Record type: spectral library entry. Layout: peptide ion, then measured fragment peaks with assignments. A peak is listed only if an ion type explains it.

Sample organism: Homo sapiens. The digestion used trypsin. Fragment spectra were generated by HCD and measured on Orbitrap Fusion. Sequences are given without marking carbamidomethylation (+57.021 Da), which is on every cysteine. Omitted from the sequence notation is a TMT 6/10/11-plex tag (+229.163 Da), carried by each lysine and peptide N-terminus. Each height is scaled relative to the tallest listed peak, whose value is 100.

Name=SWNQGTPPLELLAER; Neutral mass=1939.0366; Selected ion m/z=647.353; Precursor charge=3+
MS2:
175.119|38 [y1] 183.149|29 [int PL-CO] 195.113|6 [int PP] 211.144|16 [int PL] 230.170|37 [whole tag] 243.135|7 [int LE]
289.206|7 [a1] 308.197|6 [int PPL] 317.201|27 [b1] 340.188|25 [int PLE] 358.171|8 [y3-NH3] 375.198|14 [y3]
437.238|15 [int PPLE] 453.269|12 [int PLEL] 470.775|14 [y8++] 475.284|9 [a2] 503.279|27 [b2] 519.300|38 [y9++]
550.325|7 [int PPLEL] 589.331|13 [a3] 601.366|27 [y5] 617.322|57 [b3] 712.398|6 [y6-H2O] 717.386|10 [a4]
730.407|40 [y6] 745.381|27 [b4] 802.403|45 [b5] 843.490|32 [y7] 875.455|21 [a6] 885.433|10 [b6-H2O]
903.448|21 [b6] 940.544|100 [y8] 1020.578|8 [y9-NH3] 1037.596|79 [y9]
Conf.: very high, 99%